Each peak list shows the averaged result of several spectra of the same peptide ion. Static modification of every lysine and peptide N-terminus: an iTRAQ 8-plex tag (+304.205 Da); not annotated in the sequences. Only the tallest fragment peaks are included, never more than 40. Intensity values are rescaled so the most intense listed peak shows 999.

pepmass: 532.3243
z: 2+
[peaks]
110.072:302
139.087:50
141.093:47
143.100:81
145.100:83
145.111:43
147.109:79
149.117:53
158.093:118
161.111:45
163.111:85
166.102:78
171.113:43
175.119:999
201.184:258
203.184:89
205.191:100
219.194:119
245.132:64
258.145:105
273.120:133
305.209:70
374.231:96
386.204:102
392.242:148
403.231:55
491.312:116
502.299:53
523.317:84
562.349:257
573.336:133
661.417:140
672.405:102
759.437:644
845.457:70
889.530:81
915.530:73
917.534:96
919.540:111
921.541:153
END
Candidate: SVAVLDR (near certain, 99%)
Modified residues: only the fixed ones; Chemical formula: C39[13C]7H82N13[15N]O14; Bond coverage: 5 of 6; Order taken from the database: L5-D6
Ions assigned: 175.119 is y1 | 403.231 is y3 | 502.299 is y4 | 573.336 is y5 | 672.405 is y6 | 392.242 is b1 | 491.312 is b2 | 562.349 is b3 | 661.417 is b4 | 889.530 is b6 | 158.093 is y1-NH3 | 273.120 is y2-NH3 | 386.204 is y3-NH3 | 523.317 is precursor-H2O++ | 171.113 is int(VA) | 305.209 is intact tag

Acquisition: The sample is from Escherichia coli. How were the ions fragmented? By HCD.